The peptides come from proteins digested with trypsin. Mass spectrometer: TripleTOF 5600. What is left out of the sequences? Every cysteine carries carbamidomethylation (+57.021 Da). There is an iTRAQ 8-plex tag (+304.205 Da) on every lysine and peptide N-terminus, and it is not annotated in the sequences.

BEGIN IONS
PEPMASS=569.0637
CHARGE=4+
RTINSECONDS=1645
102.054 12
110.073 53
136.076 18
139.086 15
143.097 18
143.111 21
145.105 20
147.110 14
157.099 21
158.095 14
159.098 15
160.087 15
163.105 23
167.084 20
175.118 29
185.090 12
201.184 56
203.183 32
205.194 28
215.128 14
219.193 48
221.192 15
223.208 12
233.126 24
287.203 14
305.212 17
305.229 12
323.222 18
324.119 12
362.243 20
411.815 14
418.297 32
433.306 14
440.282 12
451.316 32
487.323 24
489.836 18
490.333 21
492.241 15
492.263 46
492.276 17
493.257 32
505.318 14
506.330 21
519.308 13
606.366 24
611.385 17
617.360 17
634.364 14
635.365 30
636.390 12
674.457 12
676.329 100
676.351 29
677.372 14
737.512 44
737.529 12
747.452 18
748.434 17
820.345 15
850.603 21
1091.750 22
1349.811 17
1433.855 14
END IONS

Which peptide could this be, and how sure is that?
1) KLQLEETM[+15.9949]PSPYGR | 99%

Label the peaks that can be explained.
175.118 y1
492.263 y4
676.351 y6
737.512 b1
850.603 b2
489.836 b3++
1091.750 b4
1349.811 b6
158.095 y1-NH3
1433.855 b7-NH3
136.076 Imm-Y
305.212 whole tag
490.333 b3++ iso1

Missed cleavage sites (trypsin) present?
Missed sites: 1, after K1.

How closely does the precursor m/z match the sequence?
Theory gives m/z 569.0659; the error is then -3.9 ppm.

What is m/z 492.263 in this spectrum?
m/z 492.263 corresponds to y4, i.e. the last 4 residues (PYGR), charge 1+.

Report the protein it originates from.
DNA topoisomerase 2 (TOP2B, A0ABI7X2W7), residues 1225 to 1238.